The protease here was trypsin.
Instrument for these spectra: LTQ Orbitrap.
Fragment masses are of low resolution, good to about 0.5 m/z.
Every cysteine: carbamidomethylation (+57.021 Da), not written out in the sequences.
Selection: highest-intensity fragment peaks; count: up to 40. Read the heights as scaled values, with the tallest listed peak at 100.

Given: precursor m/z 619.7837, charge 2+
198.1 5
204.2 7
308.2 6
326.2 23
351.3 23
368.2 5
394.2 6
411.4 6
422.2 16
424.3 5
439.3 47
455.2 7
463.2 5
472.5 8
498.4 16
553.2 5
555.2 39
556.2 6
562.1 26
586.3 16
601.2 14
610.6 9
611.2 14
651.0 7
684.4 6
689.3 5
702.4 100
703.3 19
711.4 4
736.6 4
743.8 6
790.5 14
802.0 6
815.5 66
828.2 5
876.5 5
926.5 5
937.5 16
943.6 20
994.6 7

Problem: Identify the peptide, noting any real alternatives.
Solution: GS[Phospho]AQIFGFFGK - near certain

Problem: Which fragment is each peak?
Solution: 198.1: b3-98, 204.2: y2, 326.2: b4-98, 351.3: y3, 424.3: b4, 439.3: b5-98, 472.5: y8(2+), 498.4: y4, 555.2: y5, 556.2: y5 13C, 586.3: b6-98, 702.4: y6, 703.3: y6 13C, 790.5: b8-98, 815.5: y7, 926.5: y8-17, 937.5: b9-98, 943.6: y8, 994.6: b10-98

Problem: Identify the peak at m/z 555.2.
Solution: m/z 555.2 is labelled y5, which refers to the last 5 residues (GFFGK), charge 1+.

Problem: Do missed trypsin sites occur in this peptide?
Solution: It has none.

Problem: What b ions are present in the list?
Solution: b4.

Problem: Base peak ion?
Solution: That's y6 at m/z 702.4, in other words the last 6 residues (FGFFGK), charge 1+.